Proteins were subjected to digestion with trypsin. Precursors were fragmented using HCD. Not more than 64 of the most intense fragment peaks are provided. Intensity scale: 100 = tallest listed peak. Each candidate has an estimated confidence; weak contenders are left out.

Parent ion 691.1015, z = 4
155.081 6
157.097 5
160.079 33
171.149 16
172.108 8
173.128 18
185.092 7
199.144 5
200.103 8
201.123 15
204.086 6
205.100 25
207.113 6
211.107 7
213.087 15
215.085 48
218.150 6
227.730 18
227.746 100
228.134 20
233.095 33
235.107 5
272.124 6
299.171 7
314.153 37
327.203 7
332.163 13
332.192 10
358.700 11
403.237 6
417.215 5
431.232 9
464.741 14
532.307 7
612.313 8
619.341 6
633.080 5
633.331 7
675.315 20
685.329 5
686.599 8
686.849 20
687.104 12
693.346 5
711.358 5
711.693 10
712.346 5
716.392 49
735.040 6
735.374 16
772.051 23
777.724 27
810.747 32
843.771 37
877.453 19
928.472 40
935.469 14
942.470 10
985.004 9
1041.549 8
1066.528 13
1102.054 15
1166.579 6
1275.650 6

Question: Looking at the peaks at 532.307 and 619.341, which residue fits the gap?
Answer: The gap equals 87.034 and corresponds to serine (S), which has a residue mass of 87.032.

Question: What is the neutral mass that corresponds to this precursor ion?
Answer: 2760.377 Da; that is (m/z − 1.00728) times 4.

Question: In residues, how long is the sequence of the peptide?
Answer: 25 residues long.

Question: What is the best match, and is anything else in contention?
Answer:
#1 MTVVQAYVGDVHYKEIPDPSSINAK 99%

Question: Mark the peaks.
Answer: 716.39 is y(7) | 215.09 is b(2)-H2O | 928.47 is y(9) | 314.15 is b(3)-H2O | 843.77 is y(23)^3+ | 233.10 is b(2) | 777.72 is y(21)^3+ | 205.10 is a(2) | 228.13 is VQ internal | 686.85 is precursor-NH3^4+ | 877.45 is y(24)^3+ | 171.15 is VV-CO internal | 735.37 is y(20)^3+ iso1 | 1102.05 is y(20)^2+ | 213.09 is PD internal | 201.12 is y(2)-NH3 | 464.74 is y(9)^2+ | 935.47 is y(17)^2+ | 332.16 is b(3) | 1066.53 is y(19)^2+ | 687.10 is precursor-NH3^4+ iso1 | 358.70 is y(7)^2+ | 332.19 is y(3) | 711.69 is y(19)^3+ iso1 | 431.23 is b(4) | 985.00 is y(18)^2+ | 200.10 is QA internal | 686.60 is precursor-H2O^4+ | 612.31 is b(6)-H2O | 172.11 is QA-CO internal | 1041.55 is y(10) | 532.31 is y(5) | 633.33 is y(23)^4+ iso1 | 327.20 is VVQ internal | 185.09 is PS internal | 299.17 is VQA internal | 403.24 is a(4) | 272.12 is VGD internal | 218.15 is y(2) | 735.04 is y(20)^3+ | 207.11 is AY-CO internal | 619.34 is y(6) | 235.11 is AY internal | 633.08 is y(23)^4+ | 199.14 is VV internal | 157.10 is VG internal | 711.36 is y(19)^3+